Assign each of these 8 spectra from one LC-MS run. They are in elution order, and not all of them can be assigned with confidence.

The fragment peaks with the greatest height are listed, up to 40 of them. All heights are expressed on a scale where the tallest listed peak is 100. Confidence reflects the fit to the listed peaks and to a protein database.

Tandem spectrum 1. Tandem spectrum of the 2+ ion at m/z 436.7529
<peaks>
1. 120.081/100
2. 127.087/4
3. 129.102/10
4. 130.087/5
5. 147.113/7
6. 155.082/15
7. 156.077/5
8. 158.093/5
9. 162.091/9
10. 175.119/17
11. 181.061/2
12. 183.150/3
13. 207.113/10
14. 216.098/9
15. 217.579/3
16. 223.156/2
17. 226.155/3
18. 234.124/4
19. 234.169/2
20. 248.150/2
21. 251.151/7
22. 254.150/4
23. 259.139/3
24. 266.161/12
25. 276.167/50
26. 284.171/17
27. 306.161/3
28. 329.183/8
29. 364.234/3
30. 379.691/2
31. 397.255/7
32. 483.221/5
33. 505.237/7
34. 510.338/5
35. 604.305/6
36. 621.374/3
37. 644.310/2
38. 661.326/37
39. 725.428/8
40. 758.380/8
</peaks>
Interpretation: FSQLLHK 0.90
Matched intensity: 47% | Bonds covered: 5 of 6 | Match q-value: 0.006 | Observed mass: 871.491 Da
Labelled peaks:
imm(F)	120.081
y2+	284.171
y2-H2O+	266.161
y1-H2O+	129.102
a2+	207.113
internal SQL	329.183
y6+	725.428
y1+	147.113
y3+	397.255
y1-NH3+	130.087
y4+	510.338
internal LLH	364.234
y5-NH3+	621.374
Further peaks fit a co-eluting peptide: LPGVNDTR [z=2] - y1+ 175.119, y2+ 276.167, y4+ 505.237, y5+ 604.305, y6+ 661.326, y7+ 758.380

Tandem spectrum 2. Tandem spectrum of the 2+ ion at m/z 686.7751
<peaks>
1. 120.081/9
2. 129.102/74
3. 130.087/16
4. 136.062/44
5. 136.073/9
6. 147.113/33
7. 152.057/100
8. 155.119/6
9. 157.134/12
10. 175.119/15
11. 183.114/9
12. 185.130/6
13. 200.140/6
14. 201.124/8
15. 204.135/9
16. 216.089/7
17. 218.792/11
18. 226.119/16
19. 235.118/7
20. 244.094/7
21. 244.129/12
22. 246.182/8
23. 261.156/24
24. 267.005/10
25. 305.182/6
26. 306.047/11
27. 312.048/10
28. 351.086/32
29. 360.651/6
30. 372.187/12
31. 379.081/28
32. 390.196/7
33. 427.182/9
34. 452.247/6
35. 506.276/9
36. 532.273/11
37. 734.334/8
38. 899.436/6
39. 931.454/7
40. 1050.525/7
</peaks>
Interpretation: not identified
Observed mass: 1371.536 Da

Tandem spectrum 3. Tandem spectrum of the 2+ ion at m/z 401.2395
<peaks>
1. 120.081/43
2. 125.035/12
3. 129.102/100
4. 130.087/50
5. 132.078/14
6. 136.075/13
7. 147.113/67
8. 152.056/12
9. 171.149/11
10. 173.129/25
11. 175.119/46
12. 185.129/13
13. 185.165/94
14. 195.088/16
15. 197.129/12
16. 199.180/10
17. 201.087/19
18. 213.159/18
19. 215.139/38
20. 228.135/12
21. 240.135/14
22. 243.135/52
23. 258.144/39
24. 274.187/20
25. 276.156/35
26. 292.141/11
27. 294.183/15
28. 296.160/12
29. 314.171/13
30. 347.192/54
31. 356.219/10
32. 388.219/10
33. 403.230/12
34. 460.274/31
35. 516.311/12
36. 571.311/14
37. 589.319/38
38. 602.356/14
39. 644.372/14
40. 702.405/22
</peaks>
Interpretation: VLELAEK 0.95
Matched intensity: 67% | Bonds covered: 6 of 6 | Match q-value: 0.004 | Observed mass: 800.464 Da
Labelled peaks:
y1-H2O+	129.102
a2+	185.165
y1+	147.113
y3+	347.192
internal LE	243.135
y1-NH3+	130.087
y2-H2O+	258.144
internal LE-CO	215.139
y5+	589.319
y2+	276.156
y4+	460.274
y6+	702.405
internal AE	201.087
b2+	213.159
y5-H2O+	571.311
internal ELA	314.171
internal LA	185.129
internal ELA-H2O	296.160
internal LEL	356.219

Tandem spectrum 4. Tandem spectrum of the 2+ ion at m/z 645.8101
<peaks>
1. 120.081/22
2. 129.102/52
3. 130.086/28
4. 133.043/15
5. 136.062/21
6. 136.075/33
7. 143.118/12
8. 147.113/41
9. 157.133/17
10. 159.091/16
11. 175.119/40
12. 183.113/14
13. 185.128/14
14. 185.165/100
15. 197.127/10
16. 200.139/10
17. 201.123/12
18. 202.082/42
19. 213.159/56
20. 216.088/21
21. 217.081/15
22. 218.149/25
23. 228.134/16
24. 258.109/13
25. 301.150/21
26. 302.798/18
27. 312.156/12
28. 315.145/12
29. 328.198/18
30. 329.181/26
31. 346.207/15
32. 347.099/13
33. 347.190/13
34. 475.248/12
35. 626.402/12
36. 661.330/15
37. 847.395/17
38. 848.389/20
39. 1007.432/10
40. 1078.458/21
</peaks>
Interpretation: unknown
Observed mass: 1289.606 Da

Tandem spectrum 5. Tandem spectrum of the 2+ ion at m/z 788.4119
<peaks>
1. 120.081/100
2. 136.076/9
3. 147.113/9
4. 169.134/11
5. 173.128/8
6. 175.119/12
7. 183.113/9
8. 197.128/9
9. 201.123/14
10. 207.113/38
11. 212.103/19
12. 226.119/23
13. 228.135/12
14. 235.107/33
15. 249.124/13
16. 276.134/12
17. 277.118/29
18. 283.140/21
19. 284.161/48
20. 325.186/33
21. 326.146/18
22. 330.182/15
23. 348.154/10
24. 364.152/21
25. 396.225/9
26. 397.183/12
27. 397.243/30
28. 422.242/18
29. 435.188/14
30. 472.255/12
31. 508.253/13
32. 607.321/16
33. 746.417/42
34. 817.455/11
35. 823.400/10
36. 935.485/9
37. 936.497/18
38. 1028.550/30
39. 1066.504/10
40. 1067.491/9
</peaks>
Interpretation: unidentified
Observed mass: 1574.809 Da

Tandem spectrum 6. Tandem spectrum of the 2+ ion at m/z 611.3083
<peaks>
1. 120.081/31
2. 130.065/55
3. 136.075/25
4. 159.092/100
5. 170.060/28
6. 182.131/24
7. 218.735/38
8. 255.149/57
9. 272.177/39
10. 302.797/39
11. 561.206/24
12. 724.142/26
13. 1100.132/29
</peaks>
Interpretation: no confident match
Observed mass: 1220.602 Da

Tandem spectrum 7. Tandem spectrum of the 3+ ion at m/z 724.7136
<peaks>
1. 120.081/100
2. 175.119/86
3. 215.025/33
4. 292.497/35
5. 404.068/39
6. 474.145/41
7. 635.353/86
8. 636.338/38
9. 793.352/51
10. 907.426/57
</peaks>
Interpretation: IHADVVIASIFVNPMQFDR 0.60 or other 0.40
Observed mass: 2171.119 Da
Labelled peaks:
imm(F)	120.081
y1+	175.119
b6+	635.353
y7+	907.426
y6+	793.352

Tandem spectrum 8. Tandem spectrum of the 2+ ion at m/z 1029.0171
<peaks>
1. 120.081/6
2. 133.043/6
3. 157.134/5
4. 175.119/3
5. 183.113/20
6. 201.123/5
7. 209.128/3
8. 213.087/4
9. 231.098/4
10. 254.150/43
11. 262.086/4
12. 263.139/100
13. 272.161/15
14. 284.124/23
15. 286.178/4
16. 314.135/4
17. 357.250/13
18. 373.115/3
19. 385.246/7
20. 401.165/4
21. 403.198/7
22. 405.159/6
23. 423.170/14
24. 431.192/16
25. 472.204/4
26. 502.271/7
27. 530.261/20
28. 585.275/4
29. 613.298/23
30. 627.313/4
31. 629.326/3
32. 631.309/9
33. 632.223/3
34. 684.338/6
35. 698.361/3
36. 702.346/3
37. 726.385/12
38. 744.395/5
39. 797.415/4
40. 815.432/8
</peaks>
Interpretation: no peptide assigned
Observed mass: 2056.020 Da

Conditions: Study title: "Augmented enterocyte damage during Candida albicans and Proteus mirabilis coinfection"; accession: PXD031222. Species in the dataset: Candida albicans and Proteus mirabilis HI4320. Peptides were produced with trypsin as the protease. Mass spectrometer: Q Exactive HF.